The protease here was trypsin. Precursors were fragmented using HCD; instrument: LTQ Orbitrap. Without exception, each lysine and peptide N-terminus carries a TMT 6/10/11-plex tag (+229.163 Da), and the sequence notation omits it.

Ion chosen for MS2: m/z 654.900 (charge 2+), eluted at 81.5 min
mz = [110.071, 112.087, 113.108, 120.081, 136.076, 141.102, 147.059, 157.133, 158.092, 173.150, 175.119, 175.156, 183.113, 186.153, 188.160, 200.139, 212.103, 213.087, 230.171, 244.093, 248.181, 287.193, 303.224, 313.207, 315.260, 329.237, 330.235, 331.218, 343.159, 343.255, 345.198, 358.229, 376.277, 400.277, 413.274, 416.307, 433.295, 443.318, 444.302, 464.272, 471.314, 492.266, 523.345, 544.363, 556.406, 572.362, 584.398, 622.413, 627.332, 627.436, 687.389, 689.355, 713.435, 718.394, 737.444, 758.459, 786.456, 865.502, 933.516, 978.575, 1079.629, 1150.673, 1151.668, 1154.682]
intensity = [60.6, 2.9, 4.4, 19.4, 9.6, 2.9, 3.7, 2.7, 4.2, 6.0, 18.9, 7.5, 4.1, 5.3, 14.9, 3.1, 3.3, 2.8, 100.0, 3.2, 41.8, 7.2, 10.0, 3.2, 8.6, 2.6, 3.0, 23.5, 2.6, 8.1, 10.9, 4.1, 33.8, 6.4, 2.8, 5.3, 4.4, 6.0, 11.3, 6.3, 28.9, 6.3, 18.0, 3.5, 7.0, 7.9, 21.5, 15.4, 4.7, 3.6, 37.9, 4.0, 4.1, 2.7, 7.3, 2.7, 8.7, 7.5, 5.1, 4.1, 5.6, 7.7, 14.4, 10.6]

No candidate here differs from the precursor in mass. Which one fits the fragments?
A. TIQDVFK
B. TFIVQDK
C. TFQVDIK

Option A, TIQDVFK.

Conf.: 99%
Peak assignments:
120.08 imm F
230.17 cleaved tag
303.22 a1
331.22 b1
343.16 int. QDV
376.28 y1
416.31 a2
444.30 b2
523.35 y2
544.36 a3
572.36 b3
622.41 y3
687.39 b4
737.44 y4
758.46 a5
786.46 b5
865.50 y5
978.58 y6